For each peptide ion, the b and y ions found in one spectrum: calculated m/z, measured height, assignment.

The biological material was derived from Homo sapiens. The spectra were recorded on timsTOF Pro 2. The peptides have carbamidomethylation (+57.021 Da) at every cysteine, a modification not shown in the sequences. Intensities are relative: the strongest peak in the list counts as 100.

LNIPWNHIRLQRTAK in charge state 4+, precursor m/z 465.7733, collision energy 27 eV
(228.134 8%) "b2"
(493.317 22%) "y8 2+"
(561.846 31%) "y9 2+"
(603.357 24%) "y5"
(618.868 25%) "y10 2+"
(629.364 2%) "b10 2+"
(711.907 100%) "y11 2+"
(716.441 11%) "y6"
(760.434 47%) "y12 2+"
(821.968 14%) "b13 2+"

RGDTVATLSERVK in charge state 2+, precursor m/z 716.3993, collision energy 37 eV
(329.157 100%) "b3"
(618.357 24%) "y5"
(901.474 44%) "b9"
(903.526 9%) "y8"
(1030.516 49%) "b10"
(1103.642 21%) "y10"

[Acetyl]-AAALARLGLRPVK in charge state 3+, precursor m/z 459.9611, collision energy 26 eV
(256.129 14%) "b3"
(469.817 22%) "y8 2+"
(499.335 11%) "y4"
(505.335 25%) "y9 2+"
(561.877 100%) "y10 2+"
(596.352 12%) "b6"
(597.396 70%) "y11 2+"
(612.419 17%) "y5"
(616.385 12%) "b12 2+"
(632.914 89%) "y12 2+"
(669.441 31%) "y6"
(782.525 12%) "y7"

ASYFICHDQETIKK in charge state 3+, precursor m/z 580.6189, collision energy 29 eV
(275.208 13%) "y2"
(322.140 12%) "b3"
(373.724 17%) "y6 2+"
(388.292 11%) "y3"
(469.208 12%) "b4"
(489.340 10%) "y4"
(499.767 17%) "y8 2+"
(579.782 31%) "y9 2+"
(582.292 3%) "b5"
(618.382 13%) "y5"
(636.324 42%) "y10 2+"
(709.858 100%) "y11 2+"
(746.441 10%) "y6"
(791.390 13%) "y12 2+"
(797.372 5%) "b13 2+"
(834.906 43%) "y13 2+"
(861.468 6%) "y7"
(879.382 5%) "b7"
(994.409 1%) "b8"
(998.527 3%) "y8"
(1158.557 6%) "y9"
(1271.641 12%) "y10"
(1465.642 7%) "b12"

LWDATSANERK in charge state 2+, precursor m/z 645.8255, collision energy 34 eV
(300.171 93%) "b2"
(415.198 100%) "b3"
(486.235 72%) "b4"
(587.282 43%) "b5"
(805.416 68%) "y7"
(876.453 65%) "y8"
(991.480 47%) "y9"

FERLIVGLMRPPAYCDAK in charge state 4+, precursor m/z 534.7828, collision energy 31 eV
(273.655 31%) "b4 2+"
(333.177 20%) "y3"
(433.219 53%) "b3"
(461.210 54%) "y8 2+"
(493.208 35%) "y4"
(539.261 9%) "y9 2+"
(546.303 74%) "b4"
(604.781 25%) "y10 2+"
(608.355 16%) "b10 2+"
(656.271 27%) "y5"
(659.388 97%) "b5"
(661.323 34%) "y11 2+"
(689.834 100%) "y12 2+"
(727.308 23%) "y6"
(739.368 19%) "y13 2+"
(740.927 31%) "b13 2+"
(758.456 29%) "b6"
(815.477 10%) "b7"
(822.458 10%) "b14 2+"
(824.361 22%) "y7"
(921.413 18%) "y8"
(1077.515 17%) "y9"
(1208.555 18%) "y10"

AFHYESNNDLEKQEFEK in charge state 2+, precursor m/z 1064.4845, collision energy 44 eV
(356.172 71%) "b3"
(423.224 43%) "y3"
(849.353 100%) "b7"
(1050.547 73%) "y8"
(1078.422 82%) "b9"
(1320.549 11%) "b11"

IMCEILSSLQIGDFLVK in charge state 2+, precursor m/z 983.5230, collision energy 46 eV
(246.181 50%) "y2"
(359.265 49%) "y3"
(405.162 82%) "b3"
(506.334 52%) "y4"
(534.205 73%) "b4"
(621.361 23%) "y5"
(647.289 60%) "b5"
(678.382 93%) "y6"
(760.373 86%) "b6"
(791.466 79%) "y7"
(847.405 28%) "b7"
(919.525 100%) "y8"
(934.437 13%) "b8"
(1032.609 29%) "y9"
(1119.641 36%) "y10"
(1175.580 38%) "b10"
(1206.673 80%) "y11"
(1288.664 30%) "b11"
(1319.757 59%) "y12"
(1432.841 55%) "y13"
(1460.712 14%) "b13"
(1561.884 35%) "y14"

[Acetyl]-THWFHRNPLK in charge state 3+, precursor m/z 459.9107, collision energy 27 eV
(281.124 51%) "b2"
(357.250 63%) "y3"
(382.730 100%) "y6 2+"
(454.220 52%) "b6 2+"
(456.264 100%) "y7 2+"
(467.204 60%) "b3"
(511.241 72%) "b7 2+"
(549.304 72%) "y8 2+"
(559.768 60%) "b8 2+"
(614.272 40%) "b4"
(616.310 77%) "b9 2+"
(617.833 59%) "y9 2+"
(627.394 68%) "y5"
(764.453 85%) "y6"
(907.432 30%) "b6"
(911.521 31%) "y7"
(1021.475 49%) "b7"
(1097.600 41%) "y8"

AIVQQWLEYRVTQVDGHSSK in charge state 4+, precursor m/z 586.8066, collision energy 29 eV
(321.177 72%) "y3"
(412.255 46%) "b4"
(429.209 21%) "y8 2+"
(458.236 33%) "y4"
(515.257 16%) "y5"
(540.314 58%) "b5"
(607.318 58%) "y11 2+"
(630.284 100%) "y6"
(688.849 61%) "y12 2+"
(726.393 53%) "b6"
(729.353 37%) "y7"
(753.371 50%) "y13 2+"
(809.913 96%) "y14 2+"
(857.411 36%) "y8"
(902.952 32%) "y15 2+"
(958.459 55%) "y9"
(966.982 52%) "y16 2+"
(968.520 34%) "b8"

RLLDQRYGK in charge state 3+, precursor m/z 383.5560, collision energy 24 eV
(270.192 31%) "b2"
(326.182 100%) "y5 2+"
(367.198 42%) "y3"
(383.277 34%) "b3"
(391.735 51%) "b6 2+"
(473.267 52%) "b7 2+"
(496.780 29%) "y8 2+"
(498.303 69%) "b4"
(501.778 56%) "b8 2+"
(523.299 27%) "y4"
(626.362 46%) "b5"
(651.357 31%) "y5"
(766.384 23%) "y6"
(992.552 40%) "y8"